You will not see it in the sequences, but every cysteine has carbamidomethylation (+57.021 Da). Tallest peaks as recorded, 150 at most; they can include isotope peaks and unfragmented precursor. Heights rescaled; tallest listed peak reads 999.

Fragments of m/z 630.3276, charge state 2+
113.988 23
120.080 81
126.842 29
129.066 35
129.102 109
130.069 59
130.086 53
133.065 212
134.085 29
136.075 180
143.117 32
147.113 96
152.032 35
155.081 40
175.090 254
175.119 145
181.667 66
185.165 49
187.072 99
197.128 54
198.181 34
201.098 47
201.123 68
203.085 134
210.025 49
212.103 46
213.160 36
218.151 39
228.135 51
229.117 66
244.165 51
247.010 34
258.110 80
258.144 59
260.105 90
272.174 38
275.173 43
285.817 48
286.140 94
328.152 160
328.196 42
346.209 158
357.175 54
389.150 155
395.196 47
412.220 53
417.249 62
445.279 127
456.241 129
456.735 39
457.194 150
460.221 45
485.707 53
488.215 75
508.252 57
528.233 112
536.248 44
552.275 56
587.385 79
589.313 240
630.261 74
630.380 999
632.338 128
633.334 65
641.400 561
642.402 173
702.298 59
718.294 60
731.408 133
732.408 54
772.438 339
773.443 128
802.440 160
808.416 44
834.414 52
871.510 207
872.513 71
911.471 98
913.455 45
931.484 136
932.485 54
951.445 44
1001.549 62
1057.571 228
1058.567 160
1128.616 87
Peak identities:
147.113,y1 +K
218.151,y2 +A
346.209,y3 +Q
445.279,y4 +V
641.400,y6 +PV
772.438,y7 +M
871.510,y8 +V
1057.571,y10 +GE
1128.616,y11 +A
203.085,b2 +MA
260.105,b3 +G
389.150,b4 +E
488.215,b5 +V
129.102,y1-H2O
130.086,y1-NH3
201.123,y2-NH3
328.196,y3-H2O
175.090,a2
460.221,a5
258.110,int(AGE)
286.140,int(GEV)
357.175,int(AGEV)
642.402,y6 isotope
773.443,y7 isotope
872.513,y8 isotope
1058.567,y10 isotope
Top candidate: MAGEVMPVVQAK (near certain, 99%)
Bond coverage: 10 of 11; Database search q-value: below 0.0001; Observed mass: 1258.641 Da

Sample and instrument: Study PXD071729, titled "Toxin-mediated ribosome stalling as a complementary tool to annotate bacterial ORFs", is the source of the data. Sample: Mycobacterium tuberculosis H37Rv. Enzyme used for proteolysis: trypsin. MS used: Orbitrap Eclipse.